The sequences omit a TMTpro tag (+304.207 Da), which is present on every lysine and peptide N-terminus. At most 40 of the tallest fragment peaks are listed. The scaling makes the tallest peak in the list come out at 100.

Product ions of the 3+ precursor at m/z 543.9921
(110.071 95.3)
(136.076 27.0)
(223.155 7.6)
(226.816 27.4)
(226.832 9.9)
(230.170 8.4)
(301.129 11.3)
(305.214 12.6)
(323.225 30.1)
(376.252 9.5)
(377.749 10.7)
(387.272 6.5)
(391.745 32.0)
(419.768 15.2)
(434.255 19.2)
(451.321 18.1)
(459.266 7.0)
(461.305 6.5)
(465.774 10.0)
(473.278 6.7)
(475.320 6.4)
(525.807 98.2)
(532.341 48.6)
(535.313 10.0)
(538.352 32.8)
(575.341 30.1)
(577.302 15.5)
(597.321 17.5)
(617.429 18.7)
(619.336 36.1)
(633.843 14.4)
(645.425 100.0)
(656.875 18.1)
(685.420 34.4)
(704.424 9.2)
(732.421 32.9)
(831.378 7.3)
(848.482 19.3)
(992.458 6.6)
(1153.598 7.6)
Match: AVGLHYFSK (very high)
Modified residues: only the fixed ones; Theoretical neutral mass: 1628.9536 Da; Mass error: +0.6 ppm; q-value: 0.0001; Observed mass: 1628.954 Da; Stretches of unproven order: none
Peaks accounted for:
  110.071 imm. H
  136.076 imm. Y
  301.129 internal-HY
  305.214 cleaved tag
  376.252 b_1
  391.745 b_5^2
  451.321 y_1
  473.278 b_6^2
  475.320 b_2
  532.341 b_3
  538.352 y_2
  617.429 a_4
  645.425 b_4
  685.420 y_3
  848.482 y_4

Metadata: Proteolysis was carried out with trypsin. MS used: Orbitrap Fusion Lumos.